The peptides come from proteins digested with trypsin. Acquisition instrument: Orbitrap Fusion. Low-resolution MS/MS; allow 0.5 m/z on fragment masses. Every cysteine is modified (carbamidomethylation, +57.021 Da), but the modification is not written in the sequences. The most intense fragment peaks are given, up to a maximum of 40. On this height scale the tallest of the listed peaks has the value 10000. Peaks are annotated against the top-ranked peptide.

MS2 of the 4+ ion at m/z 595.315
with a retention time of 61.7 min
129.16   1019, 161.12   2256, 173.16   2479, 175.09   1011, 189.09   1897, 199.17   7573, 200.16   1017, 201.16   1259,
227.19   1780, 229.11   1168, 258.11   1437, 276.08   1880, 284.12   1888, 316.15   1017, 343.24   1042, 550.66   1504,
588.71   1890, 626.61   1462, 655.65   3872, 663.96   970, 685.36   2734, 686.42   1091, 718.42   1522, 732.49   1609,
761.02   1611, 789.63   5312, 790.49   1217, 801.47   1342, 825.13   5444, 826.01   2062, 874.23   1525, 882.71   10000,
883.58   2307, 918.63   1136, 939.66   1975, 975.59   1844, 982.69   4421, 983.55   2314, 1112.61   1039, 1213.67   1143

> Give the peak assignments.
918.63 = y8; 975.59 = y9; 1112.61 = y10; 1213.67 = y11; 663.96 = y12^2; 732.49 = y13^2; 761.02 = y14^2; 789.63 = y15^2; 825.13 = y16^2; 550.66 = y16^3; 626.61 = y18^3; 982.69 = y19^2; 655.65 = y19^3; 718.42 = y21^3; 227.19 = b2; 284.12 = b3; 801.47 = b8; 129.16 = y1-18; 199.17 = a2; 588.71 = y17^3 or b17^3; 882.71 = y17^2 or b17^2

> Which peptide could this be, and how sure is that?
1. LLGMSLDAGGHLTHGFRPNISGK, probability 99%

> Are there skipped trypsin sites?
None present.

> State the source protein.
Serine hydroxymethyltransferase (glyA, A0R2V7), residues 174 to 196.

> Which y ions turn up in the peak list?
y8, y9, y10, y11, y12, y13, y14, y15, y16, y18, y19 and y21.

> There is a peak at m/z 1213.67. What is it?
At m/z 1213.67 the ion is y11, which denotes the last 11 residues (THGFRPNISGK), charge 1+.